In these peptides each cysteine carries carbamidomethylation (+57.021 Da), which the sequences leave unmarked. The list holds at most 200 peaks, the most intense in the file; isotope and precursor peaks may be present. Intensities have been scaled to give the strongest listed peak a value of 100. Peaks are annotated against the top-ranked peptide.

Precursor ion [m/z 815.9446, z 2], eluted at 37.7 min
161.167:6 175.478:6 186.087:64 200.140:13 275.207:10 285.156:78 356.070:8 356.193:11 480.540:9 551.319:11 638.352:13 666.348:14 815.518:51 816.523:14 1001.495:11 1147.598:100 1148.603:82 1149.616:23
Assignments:
mz,ion
275.21,y2 +KK
551.32,y4 +FE
666.35,y5 +D
1147.60,y10
186.09,b2 +AN
285.16,b3 +V
356.19,b4 +A
200.14,int AK
1148.60,y10 13C
1149.62,y10 13C2
Match: ANVAKPGLVDDFEKK - confident, 99%
Mods: none; Molecular formula: C73H119N19O23; Calculated mass: 1629.8726 Da; Precursor error: +1.2 ppm; Share of listed intensity explained: 77%

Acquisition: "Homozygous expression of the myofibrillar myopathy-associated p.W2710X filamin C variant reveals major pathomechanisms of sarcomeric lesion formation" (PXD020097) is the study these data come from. The sample material stems from Mus musculus. Conditions of this sample: material: soleus muscle fiber sarcoplasm, laser-microdissected; extract: tryptic digest. Digestion protease: trypsin. Source instrument: Q Exactive.